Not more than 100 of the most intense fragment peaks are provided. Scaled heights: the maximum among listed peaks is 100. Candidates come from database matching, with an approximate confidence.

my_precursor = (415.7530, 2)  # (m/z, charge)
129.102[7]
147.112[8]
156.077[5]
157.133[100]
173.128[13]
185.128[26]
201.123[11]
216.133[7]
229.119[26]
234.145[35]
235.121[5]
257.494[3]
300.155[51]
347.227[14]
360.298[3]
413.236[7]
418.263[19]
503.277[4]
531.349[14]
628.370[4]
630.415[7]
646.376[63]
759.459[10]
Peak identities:
* 157.133 = a2
* 646.376 = y6
* 300.155 = b3
* 234.145 = y2
* 185.128 = b2
* 229.119 = int. LD
* 418.263 = y4
* 347.227 = y3
* 531.349 = y5
* 201.123 = y4-NH3 2+
* 759.459 = y7
* 147.112 = y1
* 216.133 = y2-H2O
* 413.236 = b4
* 129.102 = y1-H2O
* 628.370 = y6-H2O
What it could be:
  ALDLAISK (confident)
Modifications: none; Elemental formula: C37H67N9O12; Calculated monoisotopic mass: 829.4909 Da; Precursor mass error: +0.6 ppm; Bond coverage: 7 of 7; From protein: Nidogen-1 (NID1, P14543); Taxon: Homo sapiens; Observed mass: 829.491 Da; Residues the ladder does not order: none

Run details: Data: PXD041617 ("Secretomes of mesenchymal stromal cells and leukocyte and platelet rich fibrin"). Sample from Homo sapiens. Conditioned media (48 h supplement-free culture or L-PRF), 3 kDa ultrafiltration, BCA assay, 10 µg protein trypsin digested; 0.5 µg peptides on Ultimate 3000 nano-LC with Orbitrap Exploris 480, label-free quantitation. Recorded for this sample: material: L-PRF conditioned medium; extract: conditioned medium, 3 kDa ultrafiltration. Digestion was done with trypsin. Fragmentation method: HCD.